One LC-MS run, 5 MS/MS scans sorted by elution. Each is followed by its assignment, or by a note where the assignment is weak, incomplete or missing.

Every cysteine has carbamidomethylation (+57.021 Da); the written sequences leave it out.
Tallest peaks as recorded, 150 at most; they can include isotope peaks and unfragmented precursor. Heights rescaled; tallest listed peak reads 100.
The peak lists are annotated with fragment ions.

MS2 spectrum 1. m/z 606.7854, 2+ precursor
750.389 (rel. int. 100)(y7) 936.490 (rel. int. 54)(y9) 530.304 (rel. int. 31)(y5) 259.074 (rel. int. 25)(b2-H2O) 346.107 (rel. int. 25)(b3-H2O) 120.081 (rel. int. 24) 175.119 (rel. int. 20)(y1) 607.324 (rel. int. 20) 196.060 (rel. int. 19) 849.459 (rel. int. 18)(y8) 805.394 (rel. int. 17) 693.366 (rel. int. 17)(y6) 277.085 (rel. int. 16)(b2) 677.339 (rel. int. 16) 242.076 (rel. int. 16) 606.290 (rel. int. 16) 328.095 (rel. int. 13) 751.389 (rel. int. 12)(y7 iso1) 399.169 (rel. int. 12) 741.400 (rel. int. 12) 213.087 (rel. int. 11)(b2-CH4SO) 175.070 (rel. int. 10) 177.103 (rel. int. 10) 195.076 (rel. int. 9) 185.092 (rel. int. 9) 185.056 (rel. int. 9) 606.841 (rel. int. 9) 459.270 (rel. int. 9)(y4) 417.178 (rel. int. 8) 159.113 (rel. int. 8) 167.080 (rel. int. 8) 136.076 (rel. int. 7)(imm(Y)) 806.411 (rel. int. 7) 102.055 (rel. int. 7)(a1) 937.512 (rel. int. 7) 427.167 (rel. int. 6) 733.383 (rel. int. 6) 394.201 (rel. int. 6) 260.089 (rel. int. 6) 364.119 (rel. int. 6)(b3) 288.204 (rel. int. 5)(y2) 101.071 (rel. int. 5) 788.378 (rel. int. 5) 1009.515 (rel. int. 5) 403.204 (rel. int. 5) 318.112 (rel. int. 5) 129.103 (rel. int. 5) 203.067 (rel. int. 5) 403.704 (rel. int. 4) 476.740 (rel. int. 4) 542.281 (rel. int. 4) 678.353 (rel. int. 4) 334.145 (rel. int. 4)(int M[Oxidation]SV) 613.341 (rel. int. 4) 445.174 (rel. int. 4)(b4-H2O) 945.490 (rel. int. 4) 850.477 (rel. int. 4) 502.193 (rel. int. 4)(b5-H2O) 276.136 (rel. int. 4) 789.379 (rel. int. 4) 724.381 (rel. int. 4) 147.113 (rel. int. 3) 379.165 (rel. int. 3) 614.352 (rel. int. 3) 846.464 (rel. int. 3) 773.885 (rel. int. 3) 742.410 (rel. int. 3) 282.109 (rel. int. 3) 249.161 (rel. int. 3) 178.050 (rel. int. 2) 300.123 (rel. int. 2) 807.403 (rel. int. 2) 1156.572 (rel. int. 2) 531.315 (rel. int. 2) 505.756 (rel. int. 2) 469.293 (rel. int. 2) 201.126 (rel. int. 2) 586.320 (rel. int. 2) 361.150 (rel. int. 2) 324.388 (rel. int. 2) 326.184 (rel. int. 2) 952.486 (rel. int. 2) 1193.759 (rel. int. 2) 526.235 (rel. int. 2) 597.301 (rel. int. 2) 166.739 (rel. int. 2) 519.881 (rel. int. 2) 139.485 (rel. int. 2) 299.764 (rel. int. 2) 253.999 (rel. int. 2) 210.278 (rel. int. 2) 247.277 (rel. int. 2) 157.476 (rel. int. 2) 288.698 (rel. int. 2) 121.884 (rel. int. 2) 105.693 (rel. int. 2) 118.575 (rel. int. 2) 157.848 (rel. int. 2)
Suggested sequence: EM[Oxidation]SVGYANGIR
Posterior probability: 99%
Backbone bonds with an ion: 8 of 10 | Taxon: Homo sapiens | Neutral mass: 1211.556 Da | Residues the ladder does not order: E1-M2, N8-G9

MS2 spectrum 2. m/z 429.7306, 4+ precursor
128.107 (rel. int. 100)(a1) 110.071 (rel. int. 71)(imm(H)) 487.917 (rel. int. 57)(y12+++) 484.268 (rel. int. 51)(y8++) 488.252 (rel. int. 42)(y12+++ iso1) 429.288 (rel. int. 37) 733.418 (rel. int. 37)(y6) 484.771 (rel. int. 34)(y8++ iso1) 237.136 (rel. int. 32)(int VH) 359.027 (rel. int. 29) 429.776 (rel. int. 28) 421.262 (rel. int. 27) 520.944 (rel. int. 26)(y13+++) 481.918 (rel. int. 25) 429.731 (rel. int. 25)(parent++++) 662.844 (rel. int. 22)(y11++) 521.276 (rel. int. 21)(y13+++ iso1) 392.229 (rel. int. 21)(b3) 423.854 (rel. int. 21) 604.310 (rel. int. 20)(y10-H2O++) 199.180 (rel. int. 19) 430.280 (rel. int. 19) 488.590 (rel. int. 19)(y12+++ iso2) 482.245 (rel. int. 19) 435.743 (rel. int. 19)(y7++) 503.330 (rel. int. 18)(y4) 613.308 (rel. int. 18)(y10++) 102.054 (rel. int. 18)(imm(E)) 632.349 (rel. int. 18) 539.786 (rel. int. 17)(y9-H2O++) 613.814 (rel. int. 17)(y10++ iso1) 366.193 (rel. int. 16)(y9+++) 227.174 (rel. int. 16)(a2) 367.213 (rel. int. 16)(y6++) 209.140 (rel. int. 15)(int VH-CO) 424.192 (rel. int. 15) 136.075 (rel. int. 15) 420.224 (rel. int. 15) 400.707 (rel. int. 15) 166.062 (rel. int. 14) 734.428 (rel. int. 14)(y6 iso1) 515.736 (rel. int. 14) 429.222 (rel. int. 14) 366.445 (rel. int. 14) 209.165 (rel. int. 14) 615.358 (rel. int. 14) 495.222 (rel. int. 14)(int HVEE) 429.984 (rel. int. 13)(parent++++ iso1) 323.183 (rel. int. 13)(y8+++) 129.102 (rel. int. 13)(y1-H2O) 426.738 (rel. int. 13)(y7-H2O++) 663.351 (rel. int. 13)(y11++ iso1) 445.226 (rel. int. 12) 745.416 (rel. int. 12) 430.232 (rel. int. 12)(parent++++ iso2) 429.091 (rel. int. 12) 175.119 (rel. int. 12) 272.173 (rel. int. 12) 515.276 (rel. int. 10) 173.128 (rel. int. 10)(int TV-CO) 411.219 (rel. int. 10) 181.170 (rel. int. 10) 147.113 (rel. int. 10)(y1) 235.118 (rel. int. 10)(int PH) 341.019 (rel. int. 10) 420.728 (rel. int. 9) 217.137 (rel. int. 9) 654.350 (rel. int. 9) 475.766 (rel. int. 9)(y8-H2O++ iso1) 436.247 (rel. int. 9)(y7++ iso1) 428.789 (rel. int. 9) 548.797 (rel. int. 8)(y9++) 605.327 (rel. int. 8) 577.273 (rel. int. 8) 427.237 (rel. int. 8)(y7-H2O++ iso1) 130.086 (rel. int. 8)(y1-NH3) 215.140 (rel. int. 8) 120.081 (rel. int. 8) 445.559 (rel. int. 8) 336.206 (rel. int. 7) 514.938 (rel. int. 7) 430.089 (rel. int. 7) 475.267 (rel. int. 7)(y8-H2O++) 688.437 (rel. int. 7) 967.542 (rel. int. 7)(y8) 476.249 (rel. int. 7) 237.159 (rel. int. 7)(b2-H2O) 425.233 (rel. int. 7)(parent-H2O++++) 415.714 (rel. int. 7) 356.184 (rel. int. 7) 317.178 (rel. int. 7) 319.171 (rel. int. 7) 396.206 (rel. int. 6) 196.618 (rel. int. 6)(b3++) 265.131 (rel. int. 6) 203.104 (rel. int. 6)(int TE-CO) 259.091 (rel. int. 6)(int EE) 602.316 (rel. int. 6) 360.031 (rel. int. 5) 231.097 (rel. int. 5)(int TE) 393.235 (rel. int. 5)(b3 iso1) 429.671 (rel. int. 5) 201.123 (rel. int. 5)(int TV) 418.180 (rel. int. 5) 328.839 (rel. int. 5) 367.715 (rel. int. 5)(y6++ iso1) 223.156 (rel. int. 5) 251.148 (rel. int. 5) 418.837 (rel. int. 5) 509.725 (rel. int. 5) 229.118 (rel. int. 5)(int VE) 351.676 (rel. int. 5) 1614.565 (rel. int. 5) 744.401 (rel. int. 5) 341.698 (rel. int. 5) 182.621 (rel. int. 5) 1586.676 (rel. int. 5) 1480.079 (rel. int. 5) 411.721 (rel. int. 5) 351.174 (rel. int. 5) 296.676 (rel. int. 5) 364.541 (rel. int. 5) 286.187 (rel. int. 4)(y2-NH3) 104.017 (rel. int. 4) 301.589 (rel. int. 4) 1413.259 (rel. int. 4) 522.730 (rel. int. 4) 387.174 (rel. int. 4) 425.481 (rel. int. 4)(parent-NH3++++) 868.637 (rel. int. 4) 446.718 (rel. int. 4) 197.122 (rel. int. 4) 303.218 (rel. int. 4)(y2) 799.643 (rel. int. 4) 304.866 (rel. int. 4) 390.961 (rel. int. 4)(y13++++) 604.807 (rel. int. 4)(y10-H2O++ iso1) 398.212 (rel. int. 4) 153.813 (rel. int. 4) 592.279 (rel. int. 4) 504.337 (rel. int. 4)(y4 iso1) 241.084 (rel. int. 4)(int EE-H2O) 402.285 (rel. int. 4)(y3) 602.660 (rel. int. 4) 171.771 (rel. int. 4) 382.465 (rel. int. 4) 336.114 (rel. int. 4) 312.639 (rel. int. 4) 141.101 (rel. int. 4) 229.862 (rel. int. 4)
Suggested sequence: [Acetyl]-LVHVEEPHTETVRK
Posterior probability: 99%
Backbone bonds with an ion: 12 of 13 | Taxon: Homo sapiens | Neutral mass: 1714.893 Da | Residues the ladder does not order: T9-E10

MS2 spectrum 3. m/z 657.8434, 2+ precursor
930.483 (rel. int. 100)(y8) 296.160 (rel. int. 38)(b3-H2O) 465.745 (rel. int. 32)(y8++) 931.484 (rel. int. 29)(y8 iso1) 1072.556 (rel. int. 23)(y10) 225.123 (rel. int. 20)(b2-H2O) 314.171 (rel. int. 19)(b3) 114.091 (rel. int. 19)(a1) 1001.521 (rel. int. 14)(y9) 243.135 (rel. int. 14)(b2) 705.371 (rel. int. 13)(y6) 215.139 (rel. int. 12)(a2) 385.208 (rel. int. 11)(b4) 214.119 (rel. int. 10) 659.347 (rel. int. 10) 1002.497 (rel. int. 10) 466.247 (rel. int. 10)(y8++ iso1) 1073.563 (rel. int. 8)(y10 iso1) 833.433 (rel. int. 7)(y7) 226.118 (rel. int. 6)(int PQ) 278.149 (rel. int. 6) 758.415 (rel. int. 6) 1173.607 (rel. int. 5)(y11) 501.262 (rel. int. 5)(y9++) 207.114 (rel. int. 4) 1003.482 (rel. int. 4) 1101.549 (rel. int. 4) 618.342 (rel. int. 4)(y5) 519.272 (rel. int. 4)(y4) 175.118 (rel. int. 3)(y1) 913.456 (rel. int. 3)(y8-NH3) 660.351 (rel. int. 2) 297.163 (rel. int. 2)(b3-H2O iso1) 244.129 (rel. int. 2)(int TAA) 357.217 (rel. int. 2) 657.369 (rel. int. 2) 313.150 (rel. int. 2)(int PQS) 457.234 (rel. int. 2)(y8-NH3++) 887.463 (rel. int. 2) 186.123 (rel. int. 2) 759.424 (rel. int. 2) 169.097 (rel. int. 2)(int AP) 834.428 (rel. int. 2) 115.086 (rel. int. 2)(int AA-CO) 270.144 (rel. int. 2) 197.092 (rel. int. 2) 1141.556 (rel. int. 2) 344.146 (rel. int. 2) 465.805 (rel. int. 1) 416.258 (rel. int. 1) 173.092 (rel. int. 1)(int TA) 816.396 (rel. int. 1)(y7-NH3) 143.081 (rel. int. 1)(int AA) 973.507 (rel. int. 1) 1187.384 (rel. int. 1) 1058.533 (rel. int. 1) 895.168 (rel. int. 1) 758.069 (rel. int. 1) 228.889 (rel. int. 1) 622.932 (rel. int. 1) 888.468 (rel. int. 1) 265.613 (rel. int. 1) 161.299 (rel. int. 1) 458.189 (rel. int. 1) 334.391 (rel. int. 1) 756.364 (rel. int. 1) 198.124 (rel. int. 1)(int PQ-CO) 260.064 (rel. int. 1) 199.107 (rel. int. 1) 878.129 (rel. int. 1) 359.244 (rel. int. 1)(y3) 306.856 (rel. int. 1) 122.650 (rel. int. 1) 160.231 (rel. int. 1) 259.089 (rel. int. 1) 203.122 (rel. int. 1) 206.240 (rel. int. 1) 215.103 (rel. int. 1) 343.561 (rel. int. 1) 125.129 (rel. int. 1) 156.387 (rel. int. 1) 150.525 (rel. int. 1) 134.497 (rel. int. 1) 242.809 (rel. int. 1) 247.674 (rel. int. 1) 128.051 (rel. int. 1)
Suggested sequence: [Acetyl]-VTAAPQSVCALR
Posterior probability: 99%
Backbone bonds with an ion: 10 of 11 | Taxon: Homo sapiens | Neutral mass: 1313.672 Da | Residues the ladder does not order: A10-L11

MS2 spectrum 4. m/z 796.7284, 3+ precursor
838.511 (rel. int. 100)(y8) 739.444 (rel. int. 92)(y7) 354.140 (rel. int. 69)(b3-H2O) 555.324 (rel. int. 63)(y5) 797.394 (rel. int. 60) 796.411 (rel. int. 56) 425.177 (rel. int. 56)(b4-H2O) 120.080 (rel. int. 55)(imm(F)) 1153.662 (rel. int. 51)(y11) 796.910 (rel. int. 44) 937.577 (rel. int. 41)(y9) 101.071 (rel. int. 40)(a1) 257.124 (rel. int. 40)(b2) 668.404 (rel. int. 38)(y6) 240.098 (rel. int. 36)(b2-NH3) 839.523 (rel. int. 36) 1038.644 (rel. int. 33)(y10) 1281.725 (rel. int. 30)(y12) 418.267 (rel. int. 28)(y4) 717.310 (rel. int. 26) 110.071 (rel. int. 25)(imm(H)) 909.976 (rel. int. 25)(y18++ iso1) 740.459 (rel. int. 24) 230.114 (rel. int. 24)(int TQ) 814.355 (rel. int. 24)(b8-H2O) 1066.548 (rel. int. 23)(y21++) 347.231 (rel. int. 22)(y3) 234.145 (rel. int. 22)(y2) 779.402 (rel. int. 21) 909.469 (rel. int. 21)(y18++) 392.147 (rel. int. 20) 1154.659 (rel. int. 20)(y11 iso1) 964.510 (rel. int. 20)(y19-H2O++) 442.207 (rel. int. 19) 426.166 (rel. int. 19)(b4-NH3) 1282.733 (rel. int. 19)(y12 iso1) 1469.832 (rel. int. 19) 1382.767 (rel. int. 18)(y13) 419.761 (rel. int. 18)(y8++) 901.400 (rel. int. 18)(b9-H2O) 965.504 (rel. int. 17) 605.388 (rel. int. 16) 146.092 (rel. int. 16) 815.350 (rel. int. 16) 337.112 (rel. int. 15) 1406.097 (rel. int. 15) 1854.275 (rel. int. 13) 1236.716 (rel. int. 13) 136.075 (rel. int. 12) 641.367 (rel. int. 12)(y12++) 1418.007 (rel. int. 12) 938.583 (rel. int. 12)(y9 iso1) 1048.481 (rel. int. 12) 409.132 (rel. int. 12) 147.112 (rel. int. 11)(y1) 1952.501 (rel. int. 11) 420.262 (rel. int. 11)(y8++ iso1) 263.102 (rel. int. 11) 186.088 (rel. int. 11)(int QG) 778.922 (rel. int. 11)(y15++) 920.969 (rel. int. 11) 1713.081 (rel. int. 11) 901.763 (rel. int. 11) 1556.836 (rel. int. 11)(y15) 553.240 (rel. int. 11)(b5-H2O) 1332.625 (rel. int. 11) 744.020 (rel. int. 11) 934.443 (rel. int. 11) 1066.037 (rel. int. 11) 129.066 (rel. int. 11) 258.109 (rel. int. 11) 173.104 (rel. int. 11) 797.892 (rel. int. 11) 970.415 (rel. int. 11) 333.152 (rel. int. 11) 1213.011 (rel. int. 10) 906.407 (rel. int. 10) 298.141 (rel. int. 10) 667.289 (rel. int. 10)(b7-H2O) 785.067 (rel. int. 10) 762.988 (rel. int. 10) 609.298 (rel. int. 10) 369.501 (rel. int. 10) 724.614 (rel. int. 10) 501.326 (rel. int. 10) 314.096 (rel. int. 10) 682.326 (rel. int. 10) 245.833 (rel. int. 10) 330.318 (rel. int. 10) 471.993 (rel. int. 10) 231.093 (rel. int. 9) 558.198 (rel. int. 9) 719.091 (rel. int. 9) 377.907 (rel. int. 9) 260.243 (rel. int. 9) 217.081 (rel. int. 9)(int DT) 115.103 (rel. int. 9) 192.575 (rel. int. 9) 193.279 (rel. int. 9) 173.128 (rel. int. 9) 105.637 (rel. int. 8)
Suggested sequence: QQN[Deamidated]AQGGFSSTQDTVVALHALSK
Posterior probability: 35%
Other contenders: Q[Deamidated]QNAQGGFSSTQDTVVALHALSK 30%; QQNAQ[Deamidated]GGFSSTQDTVVALHALSK 15%; QQ[Deamidated]NAQGGFSSTQDTVVALHALSK 10%
Taxon: Homo sapiens | Neutral mass: 2387.163 Da

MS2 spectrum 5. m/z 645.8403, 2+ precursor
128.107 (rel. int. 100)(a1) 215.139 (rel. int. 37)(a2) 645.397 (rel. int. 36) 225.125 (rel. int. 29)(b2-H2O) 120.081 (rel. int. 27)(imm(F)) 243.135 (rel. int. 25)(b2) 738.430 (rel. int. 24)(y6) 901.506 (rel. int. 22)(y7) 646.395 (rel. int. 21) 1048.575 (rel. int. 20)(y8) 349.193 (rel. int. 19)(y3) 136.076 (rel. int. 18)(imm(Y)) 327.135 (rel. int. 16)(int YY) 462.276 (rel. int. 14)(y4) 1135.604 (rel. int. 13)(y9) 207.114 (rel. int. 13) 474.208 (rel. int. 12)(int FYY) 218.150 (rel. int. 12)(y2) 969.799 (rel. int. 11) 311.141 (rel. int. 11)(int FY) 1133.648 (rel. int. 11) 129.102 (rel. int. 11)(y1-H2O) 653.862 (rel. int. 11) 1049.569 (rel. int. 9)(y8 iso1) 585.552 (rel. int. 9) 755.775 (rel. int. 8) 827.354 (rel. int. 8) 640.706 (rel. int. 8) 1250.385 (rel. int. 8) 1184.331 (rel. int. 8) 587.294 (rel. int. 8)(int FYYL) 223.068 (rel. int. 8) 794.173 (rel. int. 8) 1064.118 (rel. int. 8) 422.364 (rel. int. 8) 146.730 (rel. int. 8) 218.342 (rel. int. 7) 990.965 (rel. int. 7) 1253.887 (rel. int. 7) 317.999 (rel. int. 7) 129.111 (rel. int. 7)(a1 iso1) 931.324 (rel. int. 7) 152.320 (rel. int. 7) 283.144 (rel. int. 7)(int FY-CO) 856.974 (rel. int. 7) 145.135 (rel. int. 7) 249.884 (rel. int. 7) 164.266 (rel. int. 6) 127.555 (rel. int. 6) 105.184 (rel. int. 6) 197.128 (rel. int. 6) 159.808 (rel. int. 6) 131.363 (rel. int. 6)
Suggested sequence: [Acetyl]-LSFYYLIMAK
Posterior probability: 99%
Backbone bonds with an ion: 7 of 9 | Taxon: Homo sapiens | Neutral mass: 1289.666 Da | Residues the ladder does not order: Y5-L6, A9-K10

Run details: The sample was obtained from Homo sapiens. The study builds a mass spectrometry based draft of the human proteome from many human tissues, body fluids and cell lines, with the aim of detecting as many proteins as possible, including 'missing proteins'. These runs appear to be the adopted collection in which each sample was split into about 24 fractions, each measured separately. Cleaved with trypsin. Fragmentation: HCD.